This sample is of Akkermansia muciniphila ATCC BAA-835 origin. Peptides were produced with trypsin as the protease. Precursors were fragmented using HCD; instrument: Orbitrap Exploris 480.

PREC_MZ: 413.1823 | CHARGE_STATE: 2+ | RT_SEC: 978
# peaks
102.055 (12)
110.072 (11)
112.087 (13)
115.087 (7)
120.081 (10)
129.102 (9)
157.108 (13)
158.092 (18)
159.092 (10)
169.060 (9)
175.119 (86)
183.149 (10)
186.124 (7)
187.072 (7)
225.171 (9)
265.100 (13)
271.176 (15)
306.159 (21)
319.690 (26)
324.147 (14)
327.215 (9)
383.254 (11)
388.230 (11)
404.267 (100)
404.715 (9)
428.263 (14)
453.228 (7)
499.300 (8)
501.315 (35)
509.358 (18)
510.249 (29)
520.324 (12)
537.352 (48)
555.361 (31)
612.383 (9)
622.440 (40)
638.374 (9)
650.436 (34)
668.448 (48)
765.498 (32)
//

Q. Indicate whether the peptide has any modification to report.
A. No, none.

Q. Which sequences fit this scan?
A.
#1 EGEGFMR [almost certain]

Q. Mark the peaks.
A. 102.055: a1; 112.087: imm R-NH3; 120.081: imm F; 157.108: y1-H2O; 158.092: y1-NH3; 169.060: b2-H2O; 175.119: y1; 187.072: b2; 306.159: y2; 453.228: y3; 510.249: y4
Another precursor seems to contribute: RLGPILR, 2+, precursor 412.78. Ions: 327.215: b3; 537.352: b5; 555.361: y5; 650.436: b6; 668.448: y6